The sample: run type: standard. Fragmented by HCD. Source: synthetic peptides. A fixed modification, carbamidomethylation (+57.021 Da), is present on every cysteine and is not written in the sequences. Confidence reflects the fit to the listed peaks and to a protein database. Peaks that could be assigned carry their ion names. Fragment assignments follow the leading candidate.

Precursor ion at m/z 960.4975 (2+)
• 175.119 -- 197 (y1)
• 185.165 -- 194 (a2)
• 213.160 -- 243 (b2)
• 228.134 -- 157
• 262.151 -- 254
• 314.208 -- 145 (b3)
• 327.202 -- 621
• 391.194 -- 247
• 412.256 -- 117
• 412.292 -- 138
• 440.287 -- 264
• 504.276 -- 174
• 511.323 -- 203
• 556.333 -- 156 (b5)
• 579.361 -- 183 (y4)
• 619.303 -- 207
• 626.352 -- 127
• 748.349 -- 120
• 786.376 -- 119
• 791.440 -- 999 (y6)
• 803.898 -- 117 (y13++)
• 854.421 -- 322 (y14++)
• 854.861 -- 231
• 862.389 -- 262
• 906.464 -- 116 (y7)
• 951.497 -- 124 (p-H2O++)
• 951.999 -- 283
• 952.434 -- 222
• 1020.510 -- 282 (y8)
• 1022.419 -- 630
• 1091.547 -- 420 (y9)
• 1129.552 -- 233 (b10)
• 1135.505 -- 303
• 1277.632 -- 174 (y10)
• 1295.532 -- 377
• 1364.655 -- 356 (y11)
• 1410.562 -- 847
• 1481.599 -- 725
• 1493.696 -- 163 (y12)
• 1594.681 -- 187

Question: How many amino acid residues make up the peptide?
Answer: A total of 16 residues.

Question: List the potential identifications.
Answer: LVTLESWANDPDYLKR 99%

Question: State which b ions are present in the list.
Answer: b2, b3, b5 and b10.